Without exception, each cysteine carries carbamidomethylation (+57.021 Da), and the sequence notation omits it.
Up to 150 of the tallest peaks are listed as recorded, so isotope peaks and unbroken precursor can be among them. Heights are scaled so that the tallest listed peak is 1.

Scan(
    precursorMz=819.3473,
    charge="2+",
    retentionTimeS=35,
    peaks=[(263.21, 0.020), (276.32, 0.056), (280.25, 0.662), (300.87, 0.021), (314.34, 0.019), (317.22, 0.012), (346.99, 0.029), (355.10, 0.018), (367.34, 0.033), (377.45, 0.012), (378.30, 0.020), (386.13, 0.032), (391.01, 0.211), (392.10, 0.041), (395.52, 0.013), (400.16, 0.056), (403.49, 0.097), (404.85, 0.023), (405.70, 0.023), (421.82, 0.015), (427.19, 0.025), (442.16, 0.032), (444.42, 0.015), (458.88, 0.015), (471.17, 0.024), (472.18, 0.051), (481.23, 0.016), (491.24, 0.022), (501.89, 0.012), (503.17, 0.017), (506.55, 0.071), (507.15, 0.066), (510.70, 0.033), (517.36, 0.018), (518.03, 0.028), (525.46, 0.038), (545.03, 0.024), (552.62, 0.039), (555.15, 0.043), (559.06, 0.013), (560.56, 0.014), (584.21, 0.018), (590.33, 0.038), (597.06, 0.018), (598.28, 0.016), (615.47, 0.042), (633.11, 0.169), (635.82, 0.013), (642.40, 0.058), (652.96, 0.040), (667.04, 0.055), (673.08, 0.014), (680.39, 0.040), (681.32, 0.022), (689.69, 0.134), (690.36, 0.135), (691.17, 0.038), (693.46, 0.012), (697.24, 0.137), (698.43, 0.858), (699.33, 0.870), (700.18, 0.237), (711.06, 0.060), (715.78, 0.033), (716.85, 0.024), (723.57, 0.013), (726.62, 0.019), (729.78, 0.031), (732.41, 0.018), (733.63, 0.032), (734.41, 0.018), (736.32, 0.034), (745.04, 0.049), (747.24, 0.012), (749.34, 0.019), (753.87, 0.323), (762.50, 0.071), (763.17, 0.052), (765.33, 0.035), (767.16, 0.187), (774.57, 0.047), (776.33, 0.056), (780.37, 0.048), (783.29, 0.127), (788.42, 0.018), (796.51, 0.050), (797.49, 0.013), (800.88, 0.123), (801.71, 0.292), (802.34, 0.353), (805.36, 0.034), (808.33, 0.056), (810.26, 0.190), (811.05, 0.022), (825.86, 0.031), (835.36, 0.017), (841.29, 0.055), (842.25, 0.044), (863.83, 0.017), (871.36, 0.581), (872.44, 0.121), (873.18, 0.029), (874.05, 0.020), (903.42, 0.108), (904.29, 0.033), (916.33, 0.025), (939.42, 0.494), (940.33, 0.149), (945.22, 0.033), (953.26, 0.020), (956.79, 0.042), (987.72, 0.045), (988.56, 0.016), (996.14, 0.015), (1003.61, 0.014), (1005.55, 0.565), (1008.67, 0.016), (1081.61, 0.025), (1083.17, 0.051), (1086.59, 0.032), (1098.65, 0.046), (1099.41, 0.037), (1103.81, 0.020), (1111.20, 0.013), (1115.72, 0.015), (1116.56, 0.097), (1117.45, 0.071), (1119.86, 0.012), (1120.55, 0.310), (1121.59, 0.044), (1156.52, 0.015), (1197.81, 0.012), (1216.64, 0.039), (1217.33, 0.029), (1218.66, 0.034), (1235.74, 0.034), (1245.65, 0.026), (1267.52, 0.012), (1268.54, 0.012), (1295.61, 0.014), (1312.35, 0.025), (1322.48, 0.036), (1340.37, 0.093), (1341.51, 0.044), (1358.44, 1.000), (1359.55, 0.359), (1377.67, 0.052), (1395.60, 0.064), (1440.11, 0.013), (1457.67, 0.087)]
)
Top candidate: IECDDK(+6)GDGSCDVR(+6)
Assignment confidence: very high, 99%
Chemical formula: C49[13C]12H100N20O28S2; Monoisotopic mass: 1636.6860 Da; Precursor error: -3.6 ppm; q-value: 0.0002; Measured neutral mass: 1636.680 Da; Residues the ladder does not order: I1-E2, C3-D4, G7-D8, S10-D12
Interpreted peaks: 1358.44: b12; 699.33: y6; 698.43: y12++; 280.25: y2; 871.36: y8; 1005.55: y9; 939.42: b8; 1359.55: b12 iso1; 753.87: y13-H2O++; 1120.55: y10; 700.18: y6 iso1; 810.26: precursor-H2O++; 767.16: b6; 633.11: b5; 940.33: b8 iso1; 872.44: y8 iso1; 1340.37: b12-H2O; 1457.67: b13; 1395.60: y12; 642.40: y5; 1121.59: y10 iso1

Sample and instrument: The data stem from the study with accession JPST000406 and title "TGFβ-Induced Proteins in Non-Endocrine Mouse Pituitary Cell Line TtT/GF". Sample source (organism): Mus musculus. Experimental condition: strain: TtT/GF; material: cultured cells; silac mix: vehicle (light) and TGFβ (heavy); fraction: fraction 1. The protein sample was treated with trypsin for digestion. The instrument used was LTQ Orbitrap. Fragments were measured at unit resolution, so match them within 0.5 m/z.